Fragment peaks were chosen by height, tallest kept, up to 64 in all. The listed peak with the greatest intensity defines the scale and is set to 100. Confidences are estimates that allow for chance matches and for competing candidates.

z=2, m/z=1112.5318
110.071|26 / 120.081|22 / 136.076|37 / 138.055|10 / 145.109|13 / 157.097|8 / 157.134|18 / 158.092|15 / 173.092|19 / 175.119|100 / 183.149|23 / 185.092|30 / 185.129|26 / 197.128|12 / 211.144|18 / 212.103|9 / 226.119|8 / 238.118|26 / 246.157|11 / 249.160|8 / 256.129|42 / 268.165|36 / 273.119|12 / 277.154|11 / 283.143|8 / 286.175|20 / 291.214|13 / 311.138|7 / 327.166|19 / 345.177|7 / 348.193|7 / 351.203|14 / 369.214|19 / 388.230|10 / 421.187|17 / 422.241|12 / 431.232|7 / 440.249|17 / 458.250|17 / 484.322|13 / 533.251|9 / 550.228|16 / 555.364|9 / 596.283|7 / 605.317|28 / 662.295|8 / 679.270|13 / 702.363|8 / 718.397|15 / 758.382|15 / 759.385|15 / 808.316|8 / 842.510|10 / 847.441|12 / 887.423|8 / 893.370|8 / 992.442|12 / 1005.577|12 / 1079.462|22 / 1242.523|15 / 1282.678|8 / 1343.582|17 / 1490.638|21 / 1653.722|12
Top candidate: LATTALYFTYSALEEEMDR (confidence 0.99)
PTMs: none
Chemical formula: C99H150N22O34S
Theoretical neutral mass: 2223.0406 Da
Precursor error: +3.8 ppm
Share of listed intensity explained: 51%
Bond coverage: 13 of 18
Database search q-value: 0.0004
Protein match: Heme oxygenase 2 (Hmox2, O70252)
Species: Mus musculus
Peak annotations:
m/z 175.119: y1
m/z 136.076: immonium Y
m/z 268.165: b3-H2O
m/z 185.129: b2
m/z 1079.462: y9
m/z 120.081: immonium F
m/z 1490.638: y12
m/z 286.175: b3
m/z 173.092: internal AT
m/z 369.214: b4-H2O
m/z 157.134: a2
m/z 440.249: b5-H2O
m/z 421.187: y3
m/z 1343.582: y11
m/z 550.228: y4
m/z 1242.523: y10
m/z 158.092: y1-NH3
m/z 679.270: y5
m/z 1653.722: y13
m/z 992.442: y8
m/z 273.119: y2-NH3
m/z 277.154: internal LY
m/z 283.143: internal YF-CO
m/z 249.160: internal LY-CO
m/z 808.316: y6
m/z 345.177: internal ATTA
m/z 348.193: internal ALY
m/z 311.138: internal YF

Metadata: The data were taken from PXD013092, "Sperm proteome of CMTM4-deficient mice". Taxonomy: Mus musculus. Conditions of this sample: material: sperm; itraq mix: Cmtm4 knockout and wild type. Protease for the digest: trypsin. MS used: Q Exactive.